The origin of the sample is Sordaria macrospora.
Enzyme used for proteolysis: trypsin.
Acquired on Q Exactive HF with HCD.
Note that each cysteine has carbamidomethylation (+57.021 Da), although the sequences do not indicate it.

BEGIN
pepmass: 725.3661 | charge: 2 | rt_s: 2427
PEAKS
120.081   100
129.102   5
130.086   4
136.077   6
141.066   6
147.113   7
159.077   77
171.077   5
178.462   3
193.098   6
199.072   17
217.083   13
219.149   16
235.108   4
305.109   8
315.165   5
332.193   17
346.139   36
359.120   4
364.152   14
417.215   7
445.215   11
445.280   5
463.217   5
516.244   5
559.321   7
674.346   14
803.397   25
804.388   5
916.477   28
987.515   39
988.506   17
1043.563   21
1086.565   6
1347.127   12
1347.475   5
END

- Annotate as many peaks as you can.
  147.113 y1 +K; 332.193 y3 +NA; 445.280 y4 +I; 559.321 y5 +N; 674.346 y6 +D; 803.397 y7 +E; 916.477 y8 +I; 987.515 y9 +A; 217.083 b2 +ES; 364.152 b3 +F; 463.217 b4 +V; 129.102 y1-H2O; 130.086 y1-NH3; 315.165 y3-NH3; 199.072 b2-H2O; 346.139 b3-H2O; 445.215 b4-H2O; 516.244 b5-H2O; 235.108 internal SF; 359.120 internal EDN; 120.081 F immonium

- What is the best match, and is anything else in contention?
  {"ESFVAIEDNINAK": 0.99}

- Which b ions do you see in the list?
  b2, b3 and b4.